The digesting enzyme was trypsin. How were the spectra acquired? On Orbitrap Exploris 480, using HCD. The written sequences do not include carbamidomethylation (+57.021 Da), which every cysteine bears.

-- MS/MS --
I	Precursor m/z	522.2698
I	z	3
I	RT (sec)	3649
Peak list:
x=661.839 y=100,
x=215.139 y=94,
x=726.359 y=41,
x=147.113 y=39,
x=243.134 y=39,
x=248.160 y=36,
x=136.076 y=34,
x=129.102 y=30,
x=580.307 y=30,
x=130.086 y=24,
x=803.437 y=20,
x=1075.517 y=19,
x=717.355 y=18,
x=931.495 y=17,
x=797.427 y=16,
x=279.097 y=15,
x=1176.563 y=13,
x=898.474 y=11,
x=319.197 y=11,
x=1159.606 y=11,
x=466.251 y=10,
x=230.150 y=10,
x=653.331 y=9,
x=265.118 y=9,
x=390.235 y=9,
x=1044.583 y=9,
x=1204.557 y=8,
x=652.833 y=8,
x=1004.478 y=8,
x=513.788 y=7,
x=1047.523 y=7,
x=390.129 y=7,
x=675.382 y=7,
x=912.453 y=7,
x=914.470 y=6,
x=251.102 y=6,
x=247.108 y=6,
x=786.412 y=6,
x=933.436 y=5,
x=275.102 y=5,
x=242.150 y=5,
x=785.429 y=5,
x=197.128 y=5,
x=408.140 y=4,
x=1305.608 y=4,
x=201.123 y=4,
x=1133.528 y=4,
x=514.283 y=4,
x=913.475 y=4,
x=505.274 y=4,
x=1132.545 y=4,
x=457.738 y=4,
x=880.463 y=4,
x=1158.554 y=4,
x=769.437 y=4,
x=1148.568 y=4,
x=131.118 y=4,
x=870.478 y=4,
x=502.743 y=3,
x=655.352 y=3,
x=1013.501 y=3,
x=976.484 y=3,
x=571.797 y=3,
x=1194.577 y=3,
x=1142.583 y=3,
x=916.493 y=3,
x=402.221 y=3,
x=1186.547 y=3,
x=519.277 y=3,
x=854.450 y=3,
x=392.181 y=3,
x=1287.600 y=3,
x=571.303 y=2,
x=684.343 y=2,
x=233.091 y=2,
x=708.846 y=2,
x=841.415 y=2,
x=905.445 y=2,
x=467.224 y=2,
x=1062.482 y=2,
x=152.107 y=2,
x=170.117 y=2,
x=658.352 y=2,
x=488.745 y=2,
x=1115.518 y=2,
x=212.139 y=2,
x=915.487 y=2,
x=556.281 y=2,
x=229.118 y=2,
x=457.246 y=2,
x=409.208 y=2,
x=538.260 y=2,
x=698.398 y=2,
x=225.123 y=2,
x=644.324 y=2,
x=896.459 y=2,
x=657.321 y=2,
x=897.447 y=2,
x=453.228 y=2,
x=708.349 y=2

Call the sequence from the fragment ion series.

Taking the precursor at m/z 522.2698 with its charge of 3+, we get a neutral mass of 1563.788 Da.

y series read C-terminus first; origin at water plus a proton (19.018):
y1 147.113: +128.095 = K
y2 248.160: +101.047 = T
y3 319.197: +71.037 = A
y4 390.235: +71.038 = A
y5 519.277: +129.042 = E
y6 675.382: +156.105 = R
y7 803.437: +128.055 = Q
y8 931.495: +128.058 = Q
y9 1044.583: +113.088 = L/I
y10 1159.606: +115.023 = D
Step from the last y ion to MH+: 405.19 = an open gap

Reading, N- to C-terminus: {405.19}DLQQREAATK (unresolved stretches are given as masses). Any L could be I.

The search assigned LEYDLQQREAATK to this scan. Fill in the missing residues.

The gap of 405.19 is LEY, calculated 405.190.
Peptide mass: 1563.789 Da (calculated).

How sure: secure
Fragment assignments: {"129.102": "y1-H2O", "130.086": "y1-NH3", "136.076": "Imm-Y", "147.113": "y1", "201.123": "DL-CO internal", "215.139": "a2", "225.123": "b2-H2O", "229.118": "DL internal", "230.150": "y2-H2O", "242.150": "LQ internal", "243.134": "b2", "248.160": "y2", "251.102": "YD-CO internal", "279.097": "YD internal", "319.197": "y3", "390.129": "EYD-H2O internal", "390.235": "y4", "392.181": "YDL internal", "402.221": "y7^2", "408.140": "EYD internal", "457.246": "y8-H2O^2", "457.738": "y8-NH3^2", "466.251": "y8^2", "513.788": "y9-H2O^2", "514.283": "y9-NH3^2", "519.277": "y5", "571.303": "y10-H2O^2", "571.797": "y10-NH3^2", "580.307": "y10^2", "652.833": "y11-H2O^2", "653.331": "y11-NH3^2", "658.352": "y6-NH3", "661.839": "y11^2", "675.382": "y6", "717.355": "y12-H2O^2", "726.359": "y12^2", "785.429": "y7-H2O", "786.412": "y7-NH3", "803.437": "y7", "914.470": "y8-NH3", "931.495": "y8", "1044.583": "y9", "1142.583": "y10-NH3", "1159.606": "y10"}